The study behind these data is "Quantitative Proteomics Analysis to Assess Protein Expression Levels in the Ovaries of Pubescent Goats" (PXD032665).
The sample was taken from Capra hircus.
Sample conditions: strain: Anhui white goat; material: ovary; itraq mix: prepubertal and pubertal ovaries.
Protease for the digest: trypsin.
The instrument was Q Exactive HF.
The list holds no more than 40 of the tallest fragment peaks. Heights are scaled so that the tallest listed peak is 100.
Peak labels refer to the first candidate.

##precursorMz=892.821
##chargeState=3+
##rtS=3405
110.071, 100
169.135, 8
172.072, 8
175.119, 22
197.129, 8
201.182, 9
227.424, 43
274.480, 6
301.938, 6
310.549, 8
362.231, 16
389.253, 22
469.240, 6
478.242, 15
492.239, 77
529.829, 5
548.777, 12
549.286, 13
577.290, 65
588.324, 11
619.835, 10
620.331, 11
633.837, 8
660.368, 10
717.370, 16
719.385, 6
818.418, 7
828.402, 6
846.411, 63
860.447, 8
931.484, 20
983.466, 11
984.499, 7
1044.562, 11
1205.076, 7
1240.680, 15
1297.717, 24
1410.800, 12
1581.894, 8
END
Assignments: 175.119 = y1 | 389.253 = y3 | 660.368 = y6 | 860.447 = y8 | 931.484 = y9 | 1044.562 = y10 | 1240.680 = y12 | 1297.717 = y13 | 1410.800 = y14 | 362.231 = b1 | 588.324 = b3 | 717.370 = b4 | 846.411 = b5 | 983.466 = b6 | 492.239 = b6²⁺ | 548.777 = b7²⁺ | 577.290 = b8²⁺ | 633.837 = b9²⁺ | 828.402 = b5-H2O | 818.418 = a5 | 169.135 = int PV-CO | 197.129 = int PV | 110.071 = immonium H
Sequence: [iTRAQ8plex]-GPEEEHLGILGPVIAAEVGDTIR - 99%
Mods: an iTRAQ 8-plex tag on the N-terminus | Elemental formula: C111[13C]7H194N31[15N]O38 | Monoisotopic mass: 2675.4437 Da | Explained intensity: 77% | Precursor neutral mass: 2675.441 Da